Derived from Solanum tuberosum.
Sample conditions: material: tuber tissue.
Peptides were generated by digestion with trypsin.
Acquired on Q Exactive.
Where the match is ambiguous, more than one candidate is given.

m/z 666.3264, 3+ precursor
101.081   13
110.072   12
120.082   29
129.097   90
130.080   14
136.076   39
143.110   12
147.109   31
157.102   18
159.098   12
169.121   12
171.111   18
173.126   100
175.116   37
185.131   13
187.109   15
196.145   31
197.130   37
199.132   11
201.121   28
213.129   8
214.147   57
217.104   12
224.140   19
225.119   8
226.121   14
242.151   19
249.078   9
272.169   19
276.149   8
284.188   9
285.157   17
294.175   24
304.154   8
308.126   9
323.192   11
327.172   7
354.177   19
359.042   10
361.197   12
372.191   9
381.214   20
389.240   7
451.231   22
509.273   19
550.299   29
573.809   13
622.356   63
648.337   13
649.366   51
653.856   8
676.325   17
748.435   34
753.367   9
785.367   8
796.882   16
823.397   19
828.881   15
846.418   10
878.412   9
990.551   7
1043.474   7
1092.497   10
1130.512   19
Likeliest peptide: QIVSSM[Oxidation]DDDNKVVVFER
Match confidence: very strong, 99%
Formula: C84H137N23O31S; Theoretical neutral mass: 1995.9572 Da; Mass error: +0.1 ppm
Matched peaks: 120.08 [Imm-F], 224.14 [b2-H2O], 226.12 [y3^2+], 242.15 [b2], 451.23 [y3], 550.30 [y4], 649.37 [y5], 748.44 [y6], 753.37 [y13-CH4SO^2+], 785.37 [y13^2+], 796.88 [y14-CH4SO^2+], 828.88 [y14^2+], 846.42 [y15-CH4SO^2+], 878.41 [y15^2+]